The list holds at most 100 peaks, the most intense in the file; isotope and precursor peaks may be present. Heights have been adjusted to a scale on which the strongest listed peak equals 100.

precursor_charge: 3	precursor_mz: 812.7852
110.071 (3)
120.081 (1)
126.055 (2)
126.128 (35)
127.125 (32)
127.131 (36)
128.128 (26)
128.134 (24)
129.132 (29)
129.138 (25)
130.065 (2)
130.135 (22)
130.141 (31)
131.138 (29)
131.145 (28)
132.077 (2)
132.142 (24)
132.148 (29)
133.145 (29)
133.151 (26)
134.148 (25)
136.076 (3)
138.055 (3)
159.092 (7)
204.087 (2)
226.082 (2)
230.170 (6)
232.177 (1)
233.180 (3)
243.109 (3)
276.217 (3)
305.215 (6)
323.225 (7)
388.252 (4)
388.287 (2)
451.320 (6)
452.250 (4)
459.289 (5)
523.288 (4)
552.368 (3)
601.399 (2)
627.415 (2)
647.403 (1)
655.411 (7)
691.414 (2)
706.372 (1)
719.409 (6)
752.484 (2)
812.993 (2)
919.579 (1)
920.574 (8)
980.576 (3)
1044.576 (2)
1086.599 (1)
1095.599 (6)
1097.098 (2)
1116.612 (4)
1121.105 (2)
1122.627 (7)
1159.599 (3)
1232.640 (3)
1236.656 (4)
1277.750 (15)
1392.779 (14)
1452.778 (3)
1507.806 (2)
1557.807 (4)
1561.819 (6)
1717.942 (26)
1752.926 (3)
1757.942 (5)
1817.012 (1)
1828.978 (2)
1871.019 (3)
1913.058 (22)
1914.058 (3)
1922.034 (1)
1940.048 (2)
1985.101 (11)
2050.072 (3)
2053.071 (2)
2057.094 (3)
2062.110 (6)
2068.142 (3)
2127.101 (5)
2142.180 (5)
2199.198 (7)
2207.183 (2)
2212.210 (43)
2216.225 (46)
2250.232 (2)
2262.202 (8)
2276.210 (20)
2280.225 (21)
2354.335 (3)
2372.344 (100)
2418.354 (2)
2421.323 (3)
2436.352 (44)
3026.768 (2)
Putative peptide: [+304.2071]-M[+15.9949]APVPLDDSNRPASLTK[+304.2071]
Reliability: confident, 99%
Alternatives: none
Elemental formula: C93[13C]14H180N24[15N]4O33S
Monoisotopic mass: 2435.3339 Da
Mass error: -0.1 ppm
Observed mass: 2435.334 Da
Explained peaks:
m/z 126.128: reporter
m/z 127.125: reporter
m/z 127.131: reporter
m/z 128.128: reporter
m/z 128.134: reporter
m/z 129.132: reporter
m/z 129.138: reporter
m/z 130.135: reporter
m/z 130.141: reporter
m/z 131.138: reporter
m/z 131.145: reporter
m/z 132.142: reporter
m/z 132.148: reporter
m/z 133.145: reporter
m/z 133.151: reporter
m/z 134.148: reporter
m/z 305.215: tag ion
m/z 451.320: y1
m/z 452.250: b1
m/z 459.289: b2-CH4SO
m/z 523.288: b2
m/z 552.368: y2
m/z 655.411: b4-CH4SO
m/z 691.414: a4
m/z 719.409: b4
m/z 752.484: y4
m/z 920.574: y6
m/z 980.576: b7-CH4SO
m/z 1044.576: b7
m/z 1095.599: b8-CH4SO
m/z 1159.599: b8
m/z 1277.750: y9
m/z 1392.779: y10
m/z 1452.778: b11-CH4SO
m/z 1507.806: y11
m/z 1717.942: y13
m/z 1817.012: y14
m/z 1922.034: b16-CH4SO
m/z 1985.101: y16
m/z 2436.352: prec

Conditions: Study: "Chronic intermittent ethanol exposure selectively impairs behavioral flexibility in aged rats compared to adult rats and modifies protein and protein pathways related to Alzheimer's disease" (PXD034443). The sample is from Rattus norvegicus. The sample was digested using trypsin. Mass spectrometer: Q Exactive HF.